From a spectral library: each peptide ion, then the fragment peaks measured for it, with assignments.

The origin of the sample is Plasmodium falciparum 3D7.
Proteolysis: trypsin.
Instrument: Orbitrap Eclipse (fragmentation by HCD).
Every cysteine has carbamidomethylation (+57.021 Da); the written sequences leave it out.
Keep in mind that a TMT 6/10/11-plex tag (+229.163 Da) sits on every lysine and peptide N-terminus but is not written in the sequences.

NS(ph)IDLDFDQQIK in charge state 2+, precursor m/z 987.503
230.170 / 100 [intact tag]
376.276 / 60 [y1]
413.235 / 54 [b2-98]
641.346 / 41 [b4-98]
344.213 / 37 [b1]
869.457 / 31 [b6-98]
489.360 / 27 [y2]
745.478 / 27 [y4]
659.357 / 26
938.515 / 23 [precursor-98^2]
1131.552 / 22 [b8-98]
526.319 / 18 [b3-98]
1007.573 / 18 [y6]
947.520 / 18
316.218 / 16 [a1]
887.468 / 15
498.324 / 15
431.245 / 14
728.451 / 13 [y4-17]
617.419 / 13 [y3]
1149.564 / 11
1235.684 / 10 [y8]
188.160 / 9
403.251 / 9
173.150 / 8
860.505 / 8 [y5]
1122.600 / 7 [y7]
1259.612 / 7 [b9-98]
739.323 / 7 [b4]
1387.669 / 7 [b10-98]
754.430 / 6 [b5-98]
186.153 / 6
175.156 / 6
967.433 / 6 [b6]
544.330 / 6
600.392 / 5 [y3-17]
1350.710 / 5 [y9]
120.081 / 5 [imm(F)]
930.003 / 5
181.583 / 5
772.441 / 5
247.197 / 5
1016.525 / 5 [b7-98]
516.335 / 5
727.467 / 5 [y4-18]
1720.901 / 4
1718.892 / 4
263.103 / 4 [int. DF]
1405.679 / 4
545.260 / 4
929.510 / 4
851.447 / 4
344.145 / 3 [int. DLD]
244.093 / 3 [int. DQ]
1277.625 / 3
299.192 / 3
1532.814 / 3 [y11-98]
229.118 / 3 [int. ID]
235.108 / 3 [int. DF-28]
1463.794 / 3 [y10]
563.270 / 3
1360.685 / 3
726.435 / 3
248.181 / 3
1113.542 / 3
1106.554 / 3
378.130 / 3 [int. DFD]
1518.763 / 3
491.214 / 3 [int. DLDF]
1229.529 / 3 [b8]
229.167 / 3
257.124 / 2 [int. QQ]
526.251 / 2
1276.639 / 2
483.217 / 2 [a2]
592.351 / 2
1500.753 / 2 [b11-98]
201.123 / 2 [int. ID-28]
391.162 / 2 [int. FDQ]
1148.578 / 2
1736.905 / 2
1359.673 / 2
511.212 / 2 [b2]
561.356 / 2
359.249 / 2 [y1-17]
569.362 / 2
313.244 / 2
331.254 / 2
386.260 / 2
543.346 / 2
1738.915 / 2
372.152 / 2 [int. DQQ]
1231.617 / 2
1717.895 / 2
1034.539 / 2
623.336 / 2
519.219 / 2 [int. FDQQ]
1701.875 / 2
1703.877 / 2
599.408 / 2 [y3-18]
ID confidence: 0.99